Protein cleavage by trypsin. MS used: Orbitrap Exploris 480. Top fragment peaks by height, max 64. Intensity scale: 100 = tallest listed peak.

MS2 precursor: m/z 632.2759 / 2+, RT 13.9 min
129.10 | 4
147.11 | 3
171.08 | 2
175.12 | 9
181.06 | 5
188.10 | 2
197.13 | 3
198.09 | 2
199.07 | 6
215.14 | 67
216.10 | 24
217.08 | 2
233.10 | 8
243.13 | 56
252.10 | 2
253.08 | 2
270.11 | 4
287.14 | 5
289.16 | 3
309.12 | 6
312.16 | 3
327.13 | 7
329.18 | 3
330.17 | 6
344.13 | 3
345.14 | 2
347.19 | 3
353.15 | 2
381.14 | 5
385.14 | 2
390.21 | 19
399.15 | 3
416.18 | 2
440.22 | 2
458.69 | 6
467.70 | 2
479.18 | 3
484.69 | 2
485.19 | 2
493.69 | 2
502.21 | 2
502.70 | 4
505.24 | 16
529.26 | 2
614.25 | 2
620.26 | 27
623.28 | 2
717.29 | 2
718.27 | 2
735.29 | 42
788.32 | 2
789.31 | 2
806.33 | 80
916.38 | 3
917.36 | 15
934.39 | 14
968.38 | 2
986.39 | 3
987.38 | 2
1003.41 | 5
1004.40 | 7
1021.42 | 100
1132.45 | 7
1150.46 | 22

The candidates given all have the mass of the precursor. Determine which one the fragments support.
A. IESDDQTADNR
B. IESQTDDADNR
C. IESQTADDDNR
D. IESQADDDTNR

Result: D, IESQADDDTNR.

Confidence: confident, 99%
Identified fragments:
ion	m/z
y1	175.12
int(SQ-CO)	188.10
int(SQ-H2O)	198.09
int(ES-H2O)	199.07
a2	215.14
int(SQ)	216.10
int(ES)	217.08
b2	243.13
int(SQA)	287.14
y2	289.16
b3-H2O	312.16
b3	330.17
y3	390.21
int(ESQA)	416.18
b4-H2O	440.22
y8-H2O^2	458.69
y8^2	467.70
y9-H2O^2	502.21
y9-NH3^2	502.70
y4	505.24
b5	529.26
y5	620.26
y6-H2O	717.29
y6	735.29
y7-H2O	788.32
y7	806.33
y8-H2O	916.38
y8-NH3	917.36
y8	934.39
y9-H2O	1003.41
y9-NH3	1004.40
y9	1021.42
y10-H2O	1132.45
y10	1150.46